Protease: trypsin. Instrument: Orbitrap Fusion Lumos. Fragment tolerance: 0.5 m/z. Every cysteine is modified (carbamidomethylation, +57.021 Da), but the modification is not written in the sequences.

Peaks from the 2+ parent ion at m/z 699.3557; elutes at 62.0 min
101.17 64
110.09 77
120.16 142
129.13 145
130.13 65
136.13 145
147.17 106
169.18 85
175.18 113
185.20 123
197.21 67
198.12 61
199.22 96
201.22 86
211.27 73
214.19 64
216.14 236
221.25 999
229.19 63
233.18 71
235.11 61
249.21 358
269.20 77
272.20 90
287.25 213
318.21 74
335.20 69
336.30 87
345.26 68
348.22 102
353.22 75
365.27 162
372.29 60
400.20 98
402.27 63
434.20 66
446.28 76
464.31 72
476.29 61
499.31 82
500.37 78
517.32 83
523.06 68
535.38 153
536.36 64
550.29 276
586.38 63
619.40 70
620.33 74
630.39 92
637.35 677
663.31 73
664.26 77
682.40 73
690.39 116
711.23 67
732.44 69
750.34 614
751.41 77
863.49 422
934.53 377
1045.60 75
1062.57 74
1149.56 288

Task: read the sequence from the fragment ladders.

Precursor m/z 699.3557, charge 2+, neutral mass 1396.697 Da.

In the y series, reading runs from the C-terminus and begins at water plus a proton (19.018):
y1 147.17: +128.15 = K/Q
y? 365.27: +218.10 = a gap, perhaps A + F, or A + M(+15.99), or M + S
y? 550.29: +185.02 = a gap, perhaps A + N, or G + K/Q
y? 637.35: +87.06 = S
y? 750.34: +112.99 = L/I
y? 863.49: +113.15 = L/I
y? 934.53: +71.04 = A
y? 1062.57: +128.04 = K/Q
y? 1149.56: +86.99 = S
From the last y ion to the whole peptide (MH+): 248.14 = a gap, perhaps F + T, or M(+15.99) + T

Series: b; read from: N-terminus; start: a proton (1.007):
b2 249.21: +248.20 = a gap, perhaps F + T, or M(+15.99) + T
b3 336.30: +87.09 = S
b4 464.31: +128.01 = K/Q
b5 535.38: +71.07 = A

What the steps support is {248.20}S(K/Q)ALLS{185.02}{218.10}(K/Q); they leave the rest open. L stands for leucine or isoleucine, which have the same mass.

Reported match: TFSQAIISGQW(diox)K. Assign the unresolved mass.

TF accounts for the 248.20 gap (calc. 248.116).
GQ accounts for the 185.02 gap (calc. 185.080).
W(diox) accounts for the 218.10 gap (calc. 218.069).
Total: 1396.699 Da calculated, 1396.697 Da from the precursor.

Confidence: 90%
Identified fragments:
- 120.16: F immonium
- 129.13: y1-H2O
- 147.17: y1
- 221.25: a2
- 249.21: b2
- 318.21: b3-H2O
- 336.30: b3
- 348.22: y2-NH3
- 365.27: y2
- 446.28: b4-H2O
- 464.31: b4
- 476.29: y3-NH3
- 517.32: b5-H2O
- 535.38: b5
- 536.36: b5 iso1
- 550.29: y4
- 619.40: y5-H2O
- 630.39: b6-H2O
- 637.35: y5
- 690.39: p-H2O 2+
- 732.44: y6-H2O
- 750.34: y6
- 751.41: y6 iso1
- 863.49: y7
- 934.53: y8
- 1045.60: y9-NH3
- 1062.57: y9
- 1149.56: y10